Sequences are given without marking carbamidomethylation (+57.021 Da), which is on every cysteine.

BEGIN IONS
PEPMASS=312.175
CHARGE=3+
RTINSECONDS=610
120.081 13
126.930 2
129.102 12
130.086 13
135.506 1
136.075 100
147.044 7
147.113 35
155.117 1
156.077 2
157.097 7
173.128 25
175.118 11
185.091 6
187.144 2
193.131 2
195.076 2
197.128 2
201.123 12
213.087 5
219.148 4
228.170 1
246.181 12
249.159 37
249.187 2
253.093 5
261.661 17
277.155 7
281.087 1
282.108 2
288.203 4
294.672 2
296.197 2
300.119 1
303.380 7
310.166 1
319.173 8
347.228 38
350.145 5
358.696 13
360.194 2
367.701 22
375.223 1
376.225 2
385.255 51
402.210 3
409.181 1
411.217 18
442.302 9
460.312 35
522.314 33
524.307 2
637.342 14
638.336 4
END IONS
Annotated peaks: y1 at 175.118; y2 at 288.203; y3 at 385.255; y3^2 at 193.131; y4 at 522.314; y4^2 at 261.661; y5 at 637.342; y5^2 at 319.173; y6^2 at 367.701; y7^2 at 411.217; b2 at 201.123; y5-18^2 at 310.166; y6-18^2 at 358.696; y7-18^2 at 402.210; a2 at 173.128; internal-SPD-18 at 282.108; internal-SPD at 300.119; internal-PDH at 350.145
Proposed peptide: ISPDHPLR
ID confidence: 99%
Alternative assignments: none in contention
Modified residues: none | Molecular formula: C41H67N13O12 | Calculated monoisotopic mass: 933.5032 Da | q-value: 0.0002 | Precursor neutral mass: 933.503 Da | Residues whose order the peaks leave open: none

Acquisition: The enzyme used for digestion was trypsin. Fragmented by HCD.